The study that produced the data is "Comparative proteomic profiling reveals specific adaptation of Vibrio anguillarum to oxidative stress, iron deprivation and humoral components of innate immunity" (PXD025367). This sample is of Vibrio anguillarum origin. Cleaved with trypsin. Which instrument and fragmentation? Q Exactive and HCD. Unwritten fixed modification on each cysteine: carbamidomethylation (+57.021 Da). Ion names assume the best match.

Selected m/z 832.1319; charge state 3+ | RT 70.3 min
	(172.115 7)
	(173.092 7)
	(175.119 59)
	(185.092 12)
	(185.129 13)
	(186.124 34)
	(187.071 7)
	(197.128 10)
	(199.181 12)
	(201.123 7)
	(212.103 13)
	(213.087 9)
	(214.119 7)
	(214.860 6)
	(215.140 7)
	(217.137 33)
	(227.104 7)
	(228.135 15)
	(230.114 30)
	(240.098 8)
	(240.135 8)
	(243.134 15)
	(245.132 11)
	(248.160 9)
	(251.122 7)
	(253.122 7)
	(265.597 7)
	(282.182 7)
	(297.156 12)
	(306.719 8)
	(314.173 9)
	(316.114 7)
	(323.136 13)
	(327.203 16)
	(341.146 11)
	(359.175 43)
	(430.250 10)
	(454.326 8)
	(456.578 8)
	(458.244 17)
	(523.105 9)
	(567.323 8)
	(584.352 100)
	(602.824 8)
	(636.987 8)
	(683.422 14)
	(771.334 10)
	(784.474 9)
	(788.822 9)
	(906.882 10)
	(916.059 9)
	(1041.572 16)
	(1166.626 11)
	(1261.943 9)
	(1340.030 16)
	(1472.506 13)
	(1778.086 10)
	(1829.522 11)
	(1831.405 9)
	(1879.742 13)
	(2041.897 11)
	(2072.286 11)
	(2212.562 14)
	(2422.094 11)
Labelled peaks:
| m/z | ion |
|---|---|
| 175.12 | y1 |
| 217.14 | a2 |
| 245.13 | b2 |
| 297.16 | internal-PAQ |
| 327.20 | internal-LNV |
| 359.18 | b3 |
| 430.25 | a4 |
| 458.24 | b4 |
| 567.32 | y5-NH3 |
| 584.35 | y5 |
| 683.42 | y6 |
| 784.47 | y7 |
| 1041.57 | y9 |
Rank 1: MLNVINAESLAALIEQTVPAQIR
Reliability: strong
Modifications: none | Mass error: +4.6 ppm | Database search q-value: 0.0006 | From protein: Glycine dehydrogenase (decarboxylating) (gcvP, A0AAW4AYF6) | Organism: Vibrio anguillarum | Neutral mass: 2493.374 Da | Order taken from the database: M1-L2, I5-I14, E15-Q16, P19-I22